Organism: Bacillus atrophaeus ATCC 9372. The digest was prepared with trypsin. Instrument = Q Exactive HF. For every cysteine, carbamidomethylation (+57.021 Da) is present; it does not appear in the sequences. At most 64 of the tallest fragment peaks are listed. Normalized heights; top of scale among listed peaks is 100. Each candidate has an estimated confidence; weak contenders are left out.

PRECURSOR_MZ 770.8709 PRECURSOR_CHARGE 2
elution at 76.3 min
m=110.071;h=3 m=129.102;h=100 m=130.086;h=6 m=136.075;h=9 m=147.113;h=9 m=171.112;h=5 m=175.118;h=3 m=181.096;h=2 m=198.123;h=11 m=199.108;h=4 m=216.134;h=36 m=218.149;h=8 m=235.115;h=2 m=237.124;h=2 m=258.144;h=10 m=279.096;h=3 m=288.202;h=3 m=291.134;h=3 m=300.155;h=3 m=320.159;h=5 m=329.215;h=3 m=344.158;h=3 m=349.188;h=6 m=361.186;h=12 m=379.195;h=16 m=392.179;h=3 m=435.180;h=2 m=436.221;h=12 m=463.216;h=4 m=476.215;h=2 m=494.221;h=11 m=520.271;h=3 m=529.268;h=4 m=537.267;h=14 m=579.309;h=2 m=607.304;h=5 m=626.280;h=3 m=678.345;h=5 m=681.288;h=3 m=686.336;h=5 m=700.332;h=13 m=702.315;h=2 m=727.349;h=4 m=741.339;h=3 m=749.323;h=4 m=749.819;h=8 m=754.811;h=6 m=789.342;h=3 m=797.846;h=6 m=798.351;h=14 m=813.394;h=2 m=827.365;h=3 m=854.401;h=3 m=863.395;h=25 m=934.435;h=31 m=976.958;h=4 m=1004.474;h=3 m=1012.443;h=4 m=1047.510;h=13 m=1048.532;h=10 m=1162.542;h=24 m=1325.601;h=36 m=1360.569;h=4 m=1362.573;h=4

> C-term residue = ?
Lysine, written K.

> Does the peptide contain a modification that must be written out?
No.

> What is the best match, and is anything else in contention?
SKYDLAYYTSMAK, probability 99%

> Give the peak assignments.
147.11 is y1 +K, 218.15 is y2 +A, 349.19 is y3 +M, 436.22 is y4 +S, 537.27 is y5 +T, 700.33 is y6 +Y, 863.40 is y7 +Y, 934.44 is y8 +A, 1047.51 is y9 +L, 1162.54 is y10 +D, 1325.60 is y11 +Y, 727.35 is y12++ +K, 216.13 is b2 +SK, 379.20 is b3 +Y, 494.22 is b4 +D, 607.30 is b5 +L, 678.35 is b6 +A, 1004.47 is b8 +YY, 129.10 is y1-H2O, 130.09 is y1-NH3, 198.12 is b2-H2O, 199.11 is b2-NH3, 361.19 is b3-H2O, 476.22 is b4-H2O, 579.31 is a5, 279.10 is YD internal, 300.16 is DLA internal, 392.18 is YDL internal, 463.22 is YDLA internal, 520.27 is KYDL internal, 136.08 is immonium Y

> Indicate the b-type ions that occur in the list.
b2, b3, b4, b5, b6 and b8.

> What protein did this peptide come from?
Pyruvate carboxylase (BATR1942_05205, A0ABM5LVT0), residues 688 to 700.

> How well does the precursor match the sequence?
The error is -0.4 ppm, given a calculated m/z of 770.8712.